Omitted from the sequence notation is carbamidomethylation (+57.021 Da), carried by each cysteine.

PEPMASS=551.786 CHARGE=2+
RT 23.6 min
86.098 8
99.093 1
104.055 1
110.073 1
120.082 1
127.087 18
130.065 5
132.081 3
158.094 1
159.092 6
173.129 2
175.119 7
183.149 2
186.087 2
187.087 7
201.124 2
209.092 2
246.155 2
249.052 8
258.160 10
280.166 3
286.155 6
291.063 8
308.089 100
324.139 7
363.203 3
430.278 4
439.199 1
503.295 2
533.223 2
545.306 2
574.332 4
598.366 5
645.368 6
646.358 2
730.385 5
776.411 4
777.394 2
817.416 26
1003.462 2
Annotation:
175.12 y1
246.16 y2
430.28 y4
545.31 y5
730.39 y7
817.42 y8
286.16 b2
158.09 y1-NH3
258.16 a2
86.10 immonium L/I
159.09 immonium W
Suggested sequence: VWSGQDALAR - 99%
PTMs: none
Formula: C48H75N15O15
Monoisotopic mass: 1101.5567 Da
Cleavages seen: 6 of 9
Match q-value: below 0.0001
Protein: Signal peptide peptidase SppA, 36K type (sppA, Q1D9H3)
Location: 727-736
Protein's organism: Myxococcus xanthus
Measured neutral mass: 1101.557 Da

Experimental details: The sample originates from Myxococcus xanthus DK 1622. Sample details: strain: DK1622 derivative. The digest was prepared with trypsin. Analysis was carried out on Q Exactive.